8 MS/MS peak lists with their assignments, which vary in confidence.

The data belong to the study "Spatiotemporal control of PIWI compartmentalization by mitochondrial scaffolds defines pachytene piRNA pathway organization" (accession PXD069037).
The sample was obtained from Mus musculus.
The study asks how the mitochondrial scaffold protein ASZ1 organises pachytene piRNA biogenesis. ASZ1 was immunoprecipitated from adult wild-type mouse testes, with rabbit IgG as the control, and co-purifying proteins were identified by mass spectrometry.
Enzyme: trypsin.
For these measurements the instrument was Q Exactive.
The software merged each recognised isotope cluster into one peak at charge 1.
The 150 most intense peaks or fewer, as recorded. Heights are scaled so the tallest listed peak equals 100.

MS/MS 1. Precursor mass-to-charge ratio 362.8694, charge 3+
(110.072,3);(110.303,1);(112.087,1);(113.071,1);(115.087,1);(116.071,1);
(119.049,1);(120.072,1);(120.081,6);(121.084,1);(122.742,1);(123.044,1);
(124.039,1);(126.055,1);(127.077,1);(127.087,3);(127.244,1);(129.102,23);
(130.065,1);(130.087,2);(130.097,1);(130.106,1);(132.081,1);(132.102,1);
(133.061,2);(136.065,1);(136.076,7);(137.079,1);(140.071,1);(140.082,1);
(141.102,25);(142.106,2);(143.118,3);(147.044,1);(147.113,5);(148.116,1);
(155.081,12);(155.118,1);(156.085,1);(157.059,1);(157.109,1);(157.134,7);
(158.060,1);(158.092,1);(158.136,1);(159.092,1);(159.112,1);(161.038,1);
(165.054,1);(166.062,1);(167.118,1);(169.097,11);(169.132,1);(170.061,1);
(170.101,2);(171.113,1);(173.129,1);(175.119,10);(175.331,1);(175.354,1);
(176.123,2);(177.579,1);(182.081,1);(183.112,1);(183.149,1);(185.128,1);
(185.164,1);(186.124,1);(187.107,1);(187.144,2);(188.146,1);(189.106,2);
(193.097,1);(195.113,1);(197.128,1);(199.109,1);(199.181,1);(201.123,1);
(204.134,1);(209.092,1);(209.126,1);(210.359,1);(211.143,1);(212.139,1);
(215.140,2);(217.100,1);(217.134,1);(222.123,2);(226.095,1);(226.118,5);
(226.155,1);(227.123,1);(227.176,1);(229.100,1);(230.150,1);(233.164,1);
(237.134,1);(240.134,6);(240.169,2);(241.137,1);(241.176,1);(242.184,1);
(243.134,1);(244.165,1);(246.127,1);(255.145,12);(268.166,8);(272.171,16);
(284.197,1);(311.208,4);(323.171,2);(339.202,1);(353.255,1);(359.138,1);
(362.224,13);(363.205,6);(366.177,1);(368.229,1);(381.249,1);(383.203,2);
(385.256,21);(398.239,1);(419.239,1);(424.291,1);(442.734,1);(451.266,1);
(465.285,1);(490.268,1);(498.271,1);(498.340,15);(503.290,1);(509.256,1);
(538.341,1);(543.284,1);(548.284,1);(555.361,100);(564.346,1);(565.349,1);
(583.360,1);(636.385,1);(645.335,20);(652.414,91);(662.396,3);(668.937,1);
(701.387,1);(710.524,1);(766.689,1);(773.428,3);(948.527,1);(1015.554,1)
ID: ALEKPERPF (weak)
Neutral mass: 1085.586 Da
Matched peaks: {"419.24": "y3", "548.28": "y4", "645.34": "y5", "323.17": "y5^2+", "773.43": "y6", "1015.55": "y8", "185.13": "b2", "442.73": "y7-H2O^2+", "167.12": "b2-H2O", "157.13": "a2", "112.09": "immonium R-NH3", "120.08": "immonium F", "121.08": "immonium F 13C", "158.14": "a2 13C"}

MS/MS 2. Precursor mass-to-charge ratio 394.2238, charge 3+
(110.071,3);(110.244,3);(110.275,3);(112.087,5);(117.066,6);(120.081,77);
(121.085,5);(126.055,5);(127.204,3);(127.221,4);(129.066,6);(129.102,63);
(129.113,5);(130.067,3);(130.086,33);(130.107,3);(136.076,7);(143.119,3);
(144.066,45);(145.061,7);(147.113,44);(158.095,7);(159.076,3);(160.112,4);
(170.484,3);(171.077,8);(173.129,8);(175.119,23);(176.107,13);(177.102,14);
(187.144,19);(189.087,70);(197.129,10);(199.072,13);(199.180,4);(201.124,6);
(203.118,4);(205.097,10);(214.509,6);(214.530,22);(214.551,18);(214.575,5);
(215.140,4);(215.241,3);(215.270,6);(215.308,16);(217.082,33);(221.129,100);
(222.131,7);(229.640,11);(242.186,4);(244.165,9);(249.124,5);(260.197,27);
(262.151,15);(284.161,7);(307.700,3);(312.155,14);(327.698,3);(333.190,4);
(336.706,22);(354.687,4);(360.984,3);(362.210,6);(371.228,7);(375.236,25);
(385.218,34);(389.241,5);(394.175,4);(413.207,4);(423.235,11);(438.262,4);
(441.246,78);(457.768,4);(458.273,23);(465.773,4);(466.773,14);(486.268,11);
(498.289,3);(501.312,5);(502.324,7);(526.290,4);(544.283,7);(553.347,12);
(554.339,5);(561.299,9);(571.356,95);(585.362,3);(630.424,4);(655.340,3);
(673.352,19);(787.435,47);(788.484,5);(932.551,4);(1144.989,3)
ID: TFGSGTKLEIK (strong) / TFGSGTKLELK (very weak)
I/L variants: identical fragment masses.
Error: -0.3 ppm | Matched intensity: 31% | Backbone bonds with an ion: 8 of 10 | Neutral mass: 1179.650 Da | Termini: one end was not made by the enzyme
Matched peaks (first sequence): {"147.11": "y1", "260.20": "y2", "389.24": "y3", "502.32": "y4", "630.42": "y5", "788.48": "y7", "438.26": "y8^2+", "932.55": "y9", "466.77": "y9^2+", "249.12": "b2", "129.10": "y1-H2O", "130.09": "y1-NH3", "242.19": "y2-H2O", "371.23": "y3-H2O", "457.77": "y9-H2O^2+", "221.13": "a2", "120.08": "immonium F", "121.09": "immonium F 13C", "222.13": "a2 13C"}

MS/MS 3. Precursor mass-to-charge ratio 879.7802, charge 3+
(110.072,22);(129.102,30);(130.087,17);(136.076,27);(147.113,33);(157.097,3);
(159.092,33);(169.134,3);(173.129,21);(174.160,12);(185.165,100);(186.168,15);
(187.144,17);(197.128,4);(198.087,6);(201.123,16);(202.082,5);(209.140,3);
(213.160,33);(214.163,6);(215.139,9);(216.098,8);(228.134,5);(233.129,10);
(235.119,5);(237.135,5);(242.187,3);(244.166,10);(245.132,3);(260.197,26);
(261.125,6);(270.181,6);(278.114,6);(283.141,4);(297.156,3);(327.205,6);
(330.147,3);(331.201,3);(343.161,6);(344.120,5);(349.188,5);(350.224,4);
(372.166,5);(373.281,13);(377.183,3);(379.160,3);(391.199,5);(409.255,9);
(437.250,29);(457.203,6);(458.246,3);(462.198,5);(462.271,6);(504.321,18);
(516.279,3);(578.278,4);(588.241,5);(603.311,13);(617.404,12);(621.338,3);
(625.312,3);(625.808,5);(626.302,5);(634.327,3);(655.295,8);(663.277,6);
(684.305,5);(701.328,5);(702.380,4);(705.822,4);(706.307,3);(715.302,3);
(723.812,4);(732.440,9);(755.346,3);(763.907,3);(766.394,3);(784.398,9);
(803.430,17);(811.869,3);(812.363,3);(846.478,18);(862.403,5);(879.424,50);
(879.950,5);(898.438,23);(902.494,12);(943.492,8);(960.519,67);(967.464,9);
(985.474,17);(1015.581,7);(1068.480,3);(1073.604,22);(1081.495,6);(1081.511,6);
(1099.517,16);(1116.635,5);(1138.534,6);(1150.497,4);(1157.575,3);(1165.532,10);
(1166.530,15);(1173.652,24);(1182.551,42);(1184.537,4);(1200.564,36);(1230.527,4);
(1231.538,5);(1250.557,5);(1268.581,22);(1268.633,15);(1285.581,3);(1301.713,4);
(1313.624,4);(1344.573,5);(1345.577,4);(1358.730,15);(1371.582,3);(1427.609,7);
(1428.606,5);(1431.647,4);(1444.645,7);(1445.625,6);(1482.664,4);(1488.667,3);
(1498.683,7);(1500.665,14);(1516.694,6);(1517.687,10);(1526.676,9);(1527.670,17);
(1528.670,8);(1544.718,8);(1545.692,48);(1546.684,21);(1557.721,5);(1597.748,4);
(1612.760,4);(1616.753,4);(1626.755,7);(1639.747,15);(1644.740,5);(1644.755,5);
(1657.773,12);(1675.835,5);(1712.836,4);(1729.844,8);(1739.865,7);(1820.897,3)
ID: unidentified
Neutral mass: 2636.319 Da

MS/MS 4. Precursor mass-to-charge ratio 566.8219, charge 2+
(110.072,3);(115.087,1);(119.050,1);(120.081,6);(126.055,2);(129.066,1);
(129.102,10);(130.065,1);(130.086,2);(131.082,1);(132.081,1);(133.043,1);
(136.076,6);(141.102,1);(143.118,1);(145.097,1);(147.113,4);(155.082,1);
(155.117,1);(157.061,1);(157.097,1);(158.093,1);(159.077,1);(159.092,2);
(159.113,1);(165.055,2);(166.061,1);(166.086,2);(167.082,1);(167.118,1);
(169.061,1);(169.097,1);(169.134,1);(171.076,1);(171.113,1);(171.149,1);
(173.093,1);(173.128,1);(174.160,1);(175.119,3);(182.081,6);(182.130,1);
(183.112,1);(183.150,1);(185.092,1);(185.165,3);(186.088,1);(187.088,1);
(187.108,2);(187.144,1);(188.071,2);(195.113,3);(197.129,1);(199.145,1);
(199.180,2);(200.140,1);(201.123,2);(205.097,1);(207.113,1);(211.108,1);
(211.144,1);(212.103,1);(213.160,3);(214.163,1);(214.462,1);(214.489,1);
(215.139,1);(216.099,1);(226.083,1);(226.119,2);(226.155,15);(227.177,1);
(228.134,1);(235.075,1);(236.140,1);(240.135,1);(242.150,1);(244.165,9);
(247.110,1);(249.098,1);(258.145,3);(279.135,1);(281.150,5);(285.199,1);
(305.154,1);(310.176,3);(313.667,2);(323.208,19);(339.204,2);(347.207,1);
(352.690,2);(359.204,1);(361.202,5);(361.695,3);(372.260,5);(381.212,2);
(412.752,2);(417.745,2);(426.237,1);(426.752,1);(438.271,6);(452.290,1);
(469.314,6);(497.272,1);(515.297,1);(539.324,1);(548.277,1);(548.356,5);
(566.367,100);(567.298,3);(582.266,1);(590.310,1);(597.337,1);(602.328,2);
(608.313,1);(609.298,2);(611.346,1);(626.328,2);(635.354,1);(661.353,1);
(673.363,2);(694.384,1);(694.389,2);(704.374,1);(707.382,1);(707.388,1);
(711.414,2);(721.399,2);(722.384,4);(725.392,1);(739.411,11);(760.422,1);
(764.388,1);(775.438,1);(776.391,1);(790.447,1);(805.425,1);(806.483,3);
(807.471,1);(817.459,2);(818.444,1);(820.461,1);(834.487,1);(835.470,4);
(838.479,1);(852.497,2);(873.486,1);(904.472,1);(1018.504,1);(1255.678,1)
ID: QGKSPQLLVY (moderate)
Neutral mass: 1131.629 Da
Matched peaks: {"182.08": "y1", "281.15": "y2", "186.09": "b2", "626.33": "b6", "313.67": "b6^2+", "739.41": "b7", "852.50": "b8", "426.75": "b8^2+", "169.06": "b2-NH3", "608.31": "b6-H2O", "609.30": "b6-NH3", "305.15": "b6-NH3^2+", "721.40": "b7-H2O", "722.38": "b7-NH3", "361.20": "b7-H2O^2+", "361.70": "b7-NH3^2+", "834.49": "b8-H2O", "835.47": "b8-NH3", "417.75": "b8-H2O^2+", "158.09": "a2", "711.41": "a7", "339.20": "int(PQL)", "426.24": "int(SPQL)", "452.29": "int(PQLL)", "136.08": "immonium Y"}

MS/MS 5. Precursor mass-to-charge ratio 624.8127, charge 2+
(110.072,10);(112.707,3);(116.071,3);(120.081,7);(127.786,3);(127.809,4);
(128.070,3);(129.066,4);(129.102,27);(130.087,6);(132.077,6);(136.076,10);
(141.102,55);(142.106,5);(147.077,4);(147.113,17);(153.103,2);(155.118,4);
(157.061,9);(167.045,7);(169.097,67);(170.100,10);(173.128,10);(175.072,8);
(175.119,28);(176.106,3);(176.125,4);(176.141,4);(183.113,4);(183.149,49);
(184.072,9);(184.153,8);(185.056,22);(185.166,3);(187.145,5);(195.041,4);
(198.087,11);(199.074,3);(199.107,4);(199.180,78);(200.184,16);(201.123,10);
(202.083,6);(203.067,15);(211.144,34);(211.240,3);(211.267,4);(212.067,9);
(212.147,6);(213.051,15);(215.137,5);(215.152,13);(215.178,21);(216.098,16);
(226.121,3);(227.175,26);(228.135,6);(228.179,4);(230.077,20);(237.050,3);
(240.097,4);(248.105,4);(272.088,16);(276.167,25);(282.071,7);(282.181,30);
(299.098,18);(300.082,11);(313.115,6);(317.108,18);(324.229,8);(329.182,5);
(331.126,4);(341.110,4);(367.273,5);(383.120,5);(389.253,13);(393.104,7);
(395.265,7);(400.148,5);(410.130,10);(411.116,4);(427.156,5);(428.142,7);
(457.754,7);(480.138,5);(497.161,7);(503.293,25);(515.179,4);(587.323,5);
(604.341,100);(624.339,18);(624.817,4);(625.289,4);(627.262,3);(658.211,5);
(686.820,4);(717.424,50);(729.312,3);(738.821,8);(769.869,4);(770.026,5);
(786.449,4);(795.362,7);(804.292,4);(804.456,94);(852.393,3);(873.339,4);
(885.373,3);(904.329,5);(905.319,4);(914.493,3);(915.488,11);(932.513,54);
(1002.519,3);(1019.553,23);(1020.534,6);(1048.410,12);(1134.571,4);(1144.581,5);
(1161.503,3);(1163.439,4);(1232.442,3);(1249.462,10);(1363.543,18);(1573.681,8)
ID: NN(deam)SQSITNITR (moderate) / N(deam)NSQSITNITR (very weak)
The peaks do not settle the modification site.
Neutral mass: 1247.611 Da
Matched peaks (first sequence): {"175.12": "y1", "276.17": "y2", "389.25": "y3", "503.29": "y4", "604.34": "y5", "717.42": "y6", "804.46": "y7", "932.51": "y8", "1019.55": "y9", "1134.57": "y10", "230.08": "b2", "317.11": "b3", "786.45": "y7-H2O", "915.49": "y8-NH3", "457.75": "y8-H2O^2+", "1002.52": "y9-NH3", "212.07": "b2-H2O", "213.05": "b2-NH3", "299.10": "b3-H2O", "300.08": "b3-NH3", "427.16": "b4-H2O", "428.14": "b4-NH3", "515.18": "b5-NH3", "729.31": "b7-NH3", "202.08": "a2", "313.12": "int(N(deam)SQ-H2O)", "329.18": "int(QSI)", "331.13": "int(N(deam)SQ)", "176.13": "y1 13C"}

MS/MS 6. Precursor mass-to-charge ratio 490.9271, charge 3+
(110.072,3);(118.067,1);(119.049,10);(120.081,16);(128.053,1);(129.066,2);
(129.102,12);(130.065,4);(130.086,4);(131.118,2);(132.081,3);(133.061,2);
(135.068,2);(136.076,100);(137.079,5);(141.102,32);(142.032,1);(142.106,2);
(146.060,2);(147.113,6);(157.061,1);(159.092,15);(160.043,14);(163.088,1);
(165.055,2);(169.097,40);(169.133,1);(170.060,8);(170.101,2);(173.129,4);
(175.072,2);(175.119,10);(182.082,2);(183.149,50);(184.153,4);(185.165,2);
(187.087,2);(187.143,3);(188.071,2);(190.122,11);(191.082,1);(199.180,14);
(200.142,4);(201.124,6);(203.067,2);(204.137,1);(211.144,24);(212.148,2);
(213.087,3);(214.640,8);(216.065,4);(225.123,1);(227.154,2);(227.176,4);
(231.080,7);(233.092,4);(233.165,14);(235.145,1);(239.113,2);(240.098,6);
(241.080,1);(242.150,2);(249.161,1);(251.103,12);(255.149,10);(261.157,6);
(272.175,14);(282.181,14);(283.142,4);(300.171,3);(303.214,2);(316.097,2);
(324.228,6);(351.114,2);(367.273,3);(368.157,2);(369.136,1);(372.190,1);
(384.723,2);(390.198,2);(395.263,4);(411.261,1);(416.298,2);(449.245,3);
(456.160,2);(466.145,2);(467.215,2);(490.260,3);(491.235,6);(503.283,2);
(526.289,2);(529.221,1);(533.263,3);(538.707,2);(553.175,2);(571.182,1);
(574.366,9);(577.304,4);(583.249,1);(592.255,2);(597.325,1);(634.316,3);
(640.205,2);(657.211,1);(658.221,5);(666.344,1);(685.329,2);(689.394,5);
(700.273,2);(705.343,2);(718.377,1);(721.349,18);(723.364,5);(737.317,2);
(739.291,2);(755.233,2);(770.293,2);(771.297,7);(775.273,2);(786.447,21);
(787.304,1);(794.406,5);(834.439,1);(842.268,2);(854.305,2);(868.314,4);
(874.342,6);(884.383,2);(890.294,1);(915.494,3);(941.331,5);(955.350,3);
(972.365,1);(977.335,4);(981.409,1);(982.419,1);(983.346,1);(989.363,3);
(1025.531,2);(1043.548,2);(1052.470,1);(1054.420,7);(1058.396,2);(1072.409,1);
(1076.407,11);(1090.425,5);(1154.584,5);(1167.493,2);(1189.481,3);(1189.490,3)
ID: WLQQEPDGTIKR (strong)
Error: -2.2 ppm | Matched intensity: 13% | Backbone bonds with an ion: 9 of 11 | Neutral mass: 1469.759 Da | Termini: one end was not made by the enzyme
Matched peaks: {"175.12": "y1", "303.21": "y2", "416.30": "y3", "574.37": "y5", "689.39": "y6", "786.45": "y7", "915.49": "y8", "1043.55": "y9", "300.17": "b2", "685.33": "b5", "200.14": "y3-NH3^2+", "384.72": "y7-H2O^2+", "449.25": "y8-H2O^2+", "1025.53": "y9-H2O", "1154.58": "y10-NH3", "577.30": "y10-H2O^2+", "272.18": "a2", "159.09": "immonium W"}

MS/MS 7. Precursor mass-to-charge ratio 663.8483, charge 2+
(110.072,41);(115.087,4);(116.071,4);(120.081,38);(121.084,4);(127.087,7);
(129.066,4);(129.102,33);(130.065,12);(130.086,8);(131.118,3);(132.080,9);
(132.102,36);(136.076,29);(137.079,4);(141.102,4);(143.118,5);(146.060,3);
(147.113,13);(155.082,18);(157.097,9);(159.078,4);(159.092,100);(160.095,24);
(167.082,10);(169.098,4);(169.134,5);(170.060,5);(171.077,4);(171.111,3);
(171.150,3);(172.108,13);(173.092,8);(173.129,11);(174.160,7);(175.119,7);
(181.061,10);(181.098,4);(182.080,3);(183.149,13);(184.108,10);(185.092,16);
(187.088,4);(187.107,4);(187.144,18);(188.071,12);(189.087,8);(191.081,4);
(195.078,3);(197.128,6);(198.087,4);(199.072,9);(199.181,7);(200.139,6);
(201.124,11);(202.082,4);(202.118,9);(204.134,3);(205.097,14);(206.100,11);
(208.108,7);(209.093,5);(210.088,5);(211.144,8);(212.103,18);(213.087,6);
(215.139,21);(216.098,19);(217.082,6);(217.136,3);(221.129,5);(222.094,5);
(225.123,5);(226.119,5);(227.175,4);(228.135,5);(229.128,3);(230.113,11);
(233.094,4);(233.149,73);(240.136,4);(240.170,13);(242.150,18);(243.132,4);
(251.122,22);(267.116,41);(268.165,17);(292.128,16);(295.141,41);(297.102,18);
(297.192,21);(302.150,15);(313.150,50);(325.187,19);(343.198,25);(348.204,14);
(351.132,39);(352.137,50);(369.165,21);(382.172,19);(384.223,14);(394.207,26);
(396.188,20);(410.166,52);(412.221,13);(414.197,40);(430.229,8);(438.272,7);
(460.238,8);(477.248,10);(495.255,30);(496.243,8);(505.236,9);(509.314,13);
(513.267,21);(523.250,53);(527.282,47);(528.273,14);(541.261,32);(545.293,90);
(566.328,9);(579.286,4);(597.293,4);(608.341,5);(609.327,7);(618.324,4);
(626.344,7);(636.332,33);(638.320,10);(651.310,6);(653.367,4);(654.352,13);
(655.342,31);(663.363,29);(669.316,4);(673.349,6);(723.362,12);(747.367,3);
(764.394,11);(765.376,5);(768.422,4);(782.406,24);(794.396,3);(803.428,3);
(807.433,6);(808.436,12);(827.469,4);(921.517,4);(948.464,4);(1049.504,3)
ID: ESGPGILQPSQTL (very strong)
Error: -0.5 ppm | Matched intensity: 37% | Backbone bonds with an ion: 6 of 12 | Neutral mass: 1325.682 Da | Termini: one end was not made by the enzyme
Matched peaks: {"132.10": "y1", "233.15": "y2", "545.29": "y5", "673.35": "y6", "217.08": "b2", "541.26": "b6", "654.35": "b7", "782.41": "b8", "215.14": "y2-H2O", "343.20": "y3-H2O", "430.23": "y4-H2O", "527.28": "y5-H2O", "768.42": "y7-H2O", "199.07": "b2-H2O", "410.17": "b5-H2O", "523.25": "b6-H2O", "636.33": "b7-H2O", "764.39": "b8-H2O", "765.38": "b8-NH3", "189.09": "a2", "513.27": "a6", "655.34": "prec-NH3^2+", "212.10": "int(GPG)", "268.17": "int(PGI)", "295.14": "int(QPS-H2O)", "313.15": "int(QPS)", "325.19": "int(GPGI)", "414.20": "int(PSQT)"}

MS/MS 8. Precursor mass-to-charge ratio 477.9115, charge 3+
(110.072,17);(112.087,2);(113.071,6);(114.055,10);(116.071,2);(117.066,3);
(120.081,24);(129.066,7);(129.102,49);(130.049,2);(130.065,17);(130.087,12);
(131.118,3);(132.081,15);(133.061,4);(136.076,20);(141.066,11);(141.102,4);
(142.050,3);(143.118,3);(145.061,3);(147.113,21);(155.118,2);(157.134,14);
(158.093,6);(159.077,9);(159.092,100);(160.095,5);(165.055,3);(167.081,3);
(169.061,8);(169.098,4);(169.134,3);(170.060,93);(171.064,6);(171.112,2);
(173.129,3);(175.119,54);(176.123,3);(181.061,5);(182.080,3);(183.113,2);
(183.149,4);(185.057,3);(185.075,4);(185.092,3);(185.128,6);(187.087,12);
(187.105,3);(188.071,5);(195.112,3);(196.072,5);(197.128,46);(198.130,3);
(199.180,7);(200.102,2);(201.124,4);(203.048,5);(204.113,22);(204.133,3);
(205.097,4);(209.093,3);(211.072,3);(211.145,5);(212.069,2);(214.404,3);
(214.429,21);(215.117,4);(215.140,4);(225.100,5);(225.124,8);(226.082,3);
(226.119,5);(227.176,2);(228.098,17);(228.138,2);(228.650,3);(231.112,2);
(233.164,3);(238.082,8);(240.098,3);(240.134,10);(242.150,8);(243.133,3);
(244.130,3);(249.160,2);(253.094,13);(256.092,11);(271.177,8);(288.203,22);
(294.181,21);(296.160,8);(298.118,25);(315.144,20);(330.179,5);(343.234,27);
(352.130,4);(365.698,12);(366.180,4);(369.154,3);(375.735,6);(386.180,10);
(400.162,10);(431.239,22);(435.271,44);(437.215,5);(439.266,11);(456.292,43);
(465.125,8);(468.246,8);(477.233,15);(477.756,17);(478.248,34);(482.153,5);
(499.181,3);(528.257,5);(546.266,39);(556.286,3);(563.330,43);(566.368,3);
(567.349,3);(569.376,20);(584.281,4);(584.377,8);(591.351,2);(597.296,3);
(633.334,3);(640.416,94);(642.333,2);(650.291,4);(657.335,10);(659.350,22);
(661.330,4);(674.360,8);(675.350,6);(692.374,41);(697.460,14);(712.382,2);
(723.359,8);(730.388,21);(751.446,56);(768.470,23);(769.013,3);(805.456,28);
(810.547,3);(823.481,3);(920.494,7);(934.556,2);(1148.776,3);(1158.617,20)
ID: (+26)-DNQDKLEQFIR (strong)
Error: -1.9 ppm | Matched intensity: 21% | Backbone bonds with an ion: 9 of 10 | Neutral mass: 1430.713 Da
Matched peaks: {"175.12": "y1", "288.20": "y2", "435.27": "y3", "563.33": "y4", "692.37": "y5", "805.46": "y6", "142.05": "b1", "256.09": "b2", "499.18": "b4", "158.09": "y1-NH3", "271.18": "y2-NH3", "674.36": "y5-H2O", "675.35": "y5-NH3", "1158.62": "y9-H2O", "238.08": "b2-H2O", "482.15": "b4-NH3", "114.06": "a1", "228.10": "a2", "112.09": "immonium R-NH3", "120.08": "immonium F", "176.12": "y1 13C"}